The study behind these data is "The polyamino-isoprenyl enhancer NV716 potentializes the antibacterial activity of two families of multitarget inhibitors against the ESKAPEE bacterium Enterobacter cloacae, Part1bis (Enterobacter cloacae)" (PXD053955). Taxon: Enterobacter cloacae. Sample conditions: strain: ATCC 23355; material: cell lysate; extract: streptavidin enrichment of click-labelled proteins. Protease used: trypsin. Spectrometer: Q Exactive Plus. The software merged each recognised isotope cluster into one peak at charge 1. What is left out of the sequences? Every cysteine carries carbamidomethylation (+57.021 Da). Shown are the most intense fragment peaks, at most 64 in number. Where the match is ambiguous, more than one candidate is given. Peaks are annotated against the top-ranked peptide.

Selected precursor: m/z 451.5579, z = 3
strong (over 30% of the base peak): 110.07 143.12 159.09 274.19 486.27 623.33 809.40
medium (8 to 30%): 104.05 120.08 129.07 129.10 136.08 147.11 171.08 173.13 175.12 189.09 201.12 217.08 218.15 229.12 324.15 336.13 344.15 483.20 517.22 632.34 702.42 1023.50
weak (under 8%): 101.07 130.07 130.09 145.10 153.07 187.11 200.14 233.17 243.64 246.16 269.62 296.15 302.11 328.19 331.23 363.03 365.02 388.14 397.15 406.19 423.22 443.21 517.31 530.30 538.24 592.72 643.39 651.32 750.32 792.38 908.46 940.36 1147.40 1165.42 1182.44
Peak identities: {"274.19": "y(2)", "623.33": "y(5)", "486.27": "y(4)", "809.40": "y(6)", "159.09": "Imm-W", "110.07": "Imm-H", "217.08": "b(2)", "1023.50": "y(8)", "189.09": "a(2)", "175.12": "y(1)", "201.12": "DI-CO internal", "344.15": "DID internal", "229.12": "DI internal", "324.15": "WH internal", "538.24": "DVWH internal", "423.22": "VWH internal", "792.38": "y(6)-NH3", "328.19": "IDV internal", "296.15": "WH-CO internal", "243.64": "y(4)^2", "443.21": "DIDV internal"}
Leading candidate: TDIDVWHPDVR - very strong, 99%
Mods: none
Elemental formula: C60H89N17O19
Monoisotopic mass: 1351.6521 Da
Share of listed intensity explained: 56%
Bonds covered: 7 of 10
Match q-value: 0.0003